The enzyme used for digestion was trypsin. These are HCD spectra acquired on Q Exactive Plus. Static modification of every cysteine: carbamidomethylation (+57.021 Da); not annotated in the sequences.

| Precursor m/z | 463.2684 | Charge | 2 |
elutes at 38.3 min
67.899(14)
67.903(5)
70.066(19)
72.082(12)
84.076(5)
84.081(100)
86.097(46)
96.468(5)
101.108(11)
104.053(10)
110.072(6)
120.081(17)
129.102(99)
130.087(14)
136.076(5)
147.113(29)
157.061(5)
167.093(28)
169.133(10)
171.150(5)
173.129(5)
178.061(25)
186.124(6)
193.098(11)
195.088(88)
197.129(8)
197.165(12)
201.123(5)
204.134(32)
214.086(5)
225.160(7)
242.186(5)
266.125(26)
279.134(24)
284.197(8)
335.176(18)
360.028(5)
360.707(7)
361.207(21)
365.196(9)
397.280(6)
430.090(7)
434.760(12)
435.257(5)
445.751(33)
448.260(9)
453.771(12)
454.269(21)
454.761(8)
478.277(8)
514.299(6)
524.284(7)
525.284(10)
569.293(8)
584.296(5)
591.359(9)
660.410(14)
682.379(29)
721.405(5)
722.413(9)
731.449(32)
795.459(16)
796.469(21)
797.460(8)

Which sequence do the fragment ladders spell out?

In neutral form, the 2+ precursor at m/z 463.2684 has a mass of 924.522 Da.

For the y series, read from the C-terminus and start from water plus a proton (19.018):
y1 147.113: +128.095 = K
y2 204.134: +57.021 = G
y3 335.176: +131.042 = M
y4 448.260: +113.084 = L/I
y6 660.410: +212.150 = a gap, perhaps L/I + V
y7 731.449: +71.039 = A
Difference between MH+ and the last y ion: 194.08 = a gap, perhaps G + H

b ladder, starting at 1.007 for a proton, read from the N-terminus:
b2 195.088: +194.081 = a gap, perhaps G + H
b3 266.125: +71.037 = A
b4 365.196: +99.071 = V
b5 478.277: +113.081 = L/I
b6 591.359: +113.082 = L/I
Last b ion to whole peptide (MH+, less water): 316.16 = a gap (residues unknown)

These steps get as far as (194.081 Da)AVLLMGK, leaving the gaps open. L is written for L/I.

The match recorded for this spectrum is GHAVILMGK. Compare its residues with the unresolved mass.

194.081: GH, 194.080 by calculation
Total: 924.522 Da calculated, 924.522 Da from the precursor.

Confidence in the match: 99%
Annotated peaks:
72.082,V immonium
84.081,K-NH3 immonium
86.097,L/I immonium
101.108,K immonium
104.053,M immonium
110.072,H immonium
129.102,y1-H2O
130.087,y1-NH3
147.113,y1
167.093,a2
186.124,y2-H2O
195.088,b2
204.134,y2
266.125,b3
284.197,internal AVI
335.176,y3
365.196,b4
397.280,internal AVIL
434.760,y8++
448.260,y4
454.269,precursor-H2O++
454.761,precursor-NH3++
478.277,b5
591.359,b6
660.410,y6
731.449,y7